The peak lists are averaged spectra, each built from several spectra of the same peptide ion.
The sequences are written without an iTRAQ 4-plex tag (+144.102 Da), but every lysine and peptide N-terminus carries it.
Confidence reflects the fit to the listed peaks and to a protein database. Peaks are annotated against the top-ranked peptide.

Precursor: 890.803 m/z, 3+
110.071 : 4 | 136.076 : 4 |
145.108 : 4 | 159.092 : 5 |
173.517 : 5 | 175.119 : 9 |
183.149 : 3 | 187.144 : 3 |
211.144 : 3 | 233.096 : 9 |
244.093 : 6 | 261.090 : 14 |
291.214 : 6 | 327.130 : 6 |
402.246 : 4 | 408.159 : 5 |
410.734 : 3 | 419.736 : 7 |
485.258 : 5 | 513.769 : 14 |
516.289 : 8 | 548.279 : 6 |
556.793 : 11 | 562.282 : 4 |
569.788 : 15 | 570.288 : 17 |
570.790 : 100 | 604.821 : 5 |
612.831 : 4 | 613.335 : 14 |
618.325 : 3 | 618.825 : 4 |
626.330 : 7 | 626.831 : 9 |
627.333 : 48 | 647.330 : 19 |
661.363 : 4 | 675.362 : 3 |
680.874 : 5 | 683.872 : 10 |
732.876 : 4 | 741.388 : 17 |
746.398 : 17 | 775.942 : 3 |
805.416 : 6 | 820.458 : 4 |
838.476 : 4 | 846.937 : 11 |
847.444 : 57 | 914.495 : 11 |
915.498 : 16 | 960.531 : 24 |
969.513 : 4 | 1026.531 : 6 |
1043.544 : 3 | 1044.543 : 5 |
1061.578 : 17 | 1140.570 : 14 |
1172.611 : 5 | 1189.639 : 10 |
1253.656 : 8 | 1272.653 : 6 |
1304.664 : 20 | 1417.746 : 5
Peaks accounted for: 175.119 y1+, 402.246 y3+, 516.289 y4+, 647.330 y5+, 746.398 y6+, 847.444 y7+, 960.531 y8+, 1061.578 y9+, 1189.639 y10+, 1304.664 y11+, 1417.746 y12+, 419.736 b5++, 969.513 b6+, 485.258 b6++, 1026.531 b7+, 513.769 b7++, 1140.570 b8+, 570.790 b8++, 1253.656 b9+, 627.333 b9++, 683.872 b10++, 741.388 b11++, 805.416 b12++, 1044.543 y9-NH3+, 1172.611 y10-NH3+, 820.458 b5-H2O+, 410.734 b5-H2O++, 562.282 b8-NH3++, 618.325 b9-H2O++, 675.362 b10-NH3++, 732.876 b11-NH3++, 846.937 b13-H2O++, 244.093 int. DQ, 136.076 imm(Y), 145.108 intact tag, 618.825 b9-H2O++ M+1
Assignment: KYNGSMGNLIDQTITVMNLNR
Chance of being right: 0.99
Alternative assignments: -
Modified residues: only the fixed ones
Molecular formula: C108[13C]6H192N32[15N]2O35S2
Calculated mass: 2669.3873 Da
Intensity explained: 70%
Cleavages seen: 15 of 20

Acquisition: The sample was taken from Plasmodium falciparum. Fragmentation: HCD.